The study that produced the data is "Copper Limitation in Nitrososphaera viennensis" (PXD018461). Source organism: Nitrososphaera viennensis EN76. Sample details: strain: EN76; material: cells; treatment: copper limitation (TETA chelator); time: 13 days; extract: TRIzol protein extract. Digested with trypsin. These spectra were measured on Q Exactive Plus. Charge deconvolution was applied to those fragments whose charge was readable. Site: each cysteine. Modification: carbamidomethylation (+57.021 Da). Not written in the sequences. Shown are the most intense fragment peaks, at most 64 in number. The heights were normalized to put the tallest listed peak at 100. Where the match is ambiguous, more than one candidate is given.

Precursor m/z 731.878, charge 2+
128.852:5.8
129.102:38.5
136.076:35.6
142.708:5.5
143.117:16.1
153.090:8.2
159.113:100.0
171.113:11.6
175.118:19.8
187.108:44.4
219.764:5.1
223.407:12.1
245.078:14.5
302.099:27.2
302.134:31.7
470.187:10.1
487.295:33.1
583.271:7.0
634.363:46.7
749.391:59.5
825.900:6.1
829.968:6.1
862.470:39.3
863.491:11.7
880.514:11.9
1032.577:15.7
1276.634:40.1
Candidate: SVDEGLLDFPSKR - 99%
Modified residues: none
Elemental formula: C64H103N17O22
Calculated mass: 1461.7464 Da
Explained intensity: 74%
Backbone bonds with an ion: 8 of 12
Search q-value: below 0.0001
Protein: DUF2203 domain-containing protein (NVIE_006080, A0A060HMK9)
Neutral mass: 1461.741 Da
Order not fixed by the main ion series: S1-V2, G5-L6, P10-K12
Annotation:
- GL-CO internal, 143.117
- a2, 159.113
- GL internal, 171.113
- y1, 175.118
- b2, 187.108
- DE internal, 245.078
- b3, 302.134
- b5-H2O, 470.187
- y4, 487.295
- b6-H2O, 583.271
- y5, 634.363
- y6, 749.391
- y7, 862.470
- y9, 1032.577
- y11, 1276.634